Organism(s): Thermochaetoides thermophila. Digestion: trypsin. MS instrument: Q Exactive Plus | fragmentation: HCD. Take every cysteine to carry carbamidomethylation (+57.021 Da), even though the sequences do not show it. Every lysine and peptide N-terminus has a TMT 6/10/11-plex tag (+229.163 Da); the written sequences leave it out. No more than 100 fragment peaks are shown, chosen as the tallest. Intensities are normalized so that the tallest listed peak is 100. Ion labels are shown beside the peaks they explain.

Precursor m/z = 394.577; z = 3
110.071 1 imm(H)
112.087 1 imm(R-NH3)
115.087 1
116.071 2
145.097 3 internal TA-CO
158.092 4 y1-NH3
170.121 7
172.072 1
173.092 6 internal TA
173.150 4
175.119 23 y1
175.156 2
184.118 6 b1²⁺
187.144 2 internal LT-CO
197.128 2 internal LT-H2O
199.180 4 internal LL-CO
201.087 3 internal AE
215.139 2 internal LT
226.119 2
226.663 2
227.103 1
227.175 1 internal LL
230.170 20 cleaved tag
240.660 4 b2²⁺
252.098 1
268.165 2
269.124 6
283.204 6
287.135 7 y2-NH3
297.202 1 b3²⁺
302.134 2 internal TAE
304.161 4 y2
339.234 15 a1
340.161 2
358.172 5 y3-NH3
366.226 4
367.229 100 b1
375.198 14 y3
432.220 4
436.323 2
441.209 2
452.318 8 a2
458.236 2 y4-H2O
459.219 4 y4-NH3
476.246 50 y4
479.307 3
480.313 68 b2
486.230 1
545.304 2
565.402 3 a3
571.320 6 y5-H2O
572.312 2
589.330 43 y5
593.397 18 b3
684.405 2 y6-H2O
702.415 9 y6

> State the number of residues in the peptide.
8 residues long.

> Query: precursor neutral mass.
First m/z − 1.00728, then × 3: 1180.709 Da.

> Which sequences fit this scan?
HLLLTAER
Confidence: secure
Other possibilities: none

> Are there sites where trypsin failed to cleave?
None.